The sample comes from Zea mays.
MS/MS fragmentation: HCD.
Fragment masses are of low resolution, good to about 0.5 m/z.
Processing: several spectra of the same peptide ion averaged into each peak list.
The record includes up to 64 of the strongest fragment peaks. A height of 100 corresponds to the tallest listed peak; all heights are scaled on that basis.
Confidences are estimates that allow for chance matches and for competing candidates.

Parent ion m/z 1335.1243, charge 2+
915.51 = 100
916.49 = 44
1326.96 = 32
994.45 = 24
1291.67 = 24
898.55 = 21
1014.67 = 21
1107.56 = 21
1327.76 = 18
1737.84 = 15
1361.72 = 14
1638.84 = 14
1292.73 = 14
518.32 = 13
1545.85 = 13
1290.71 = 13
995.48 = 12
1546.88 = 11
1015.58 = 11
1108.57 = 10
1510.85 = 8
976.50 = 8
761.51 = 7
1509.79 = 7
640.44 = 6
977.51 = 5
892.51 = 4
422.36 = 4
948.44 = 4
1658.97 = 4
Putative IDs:
1. C(cam)QADSPNTHIALAFEVPGGWNQEK	90%
Mods: carbamidomethylation on C1 | Elemental formula: C116H173N33O38S
Annotated peaks: 518.32 = y4, 761.51 = y6, 915.51 = y8, 1014.67 = y9, 1290.71 = y11, 1361.72 = y12, 1545.85 = y14, 1658.97 = y15, 994.45 = b9-NH3, 1107.56 = b10-NH3, 1291.67 = b12-NH3, 1509.79 = b14-NH3, 1638.84 = b15-NH3, 1737.84 = b16-NH3, 898.55 = y16++ or y8-NH3, 916.49 = y8 iso1, 995.48 = b9-NH3 iso1, 1015.58 = y9 iso1, 1108.57 = b10-NH3 iso1, 1292.73 = b12-NH3 iso1, 1546.88 = y14 iso1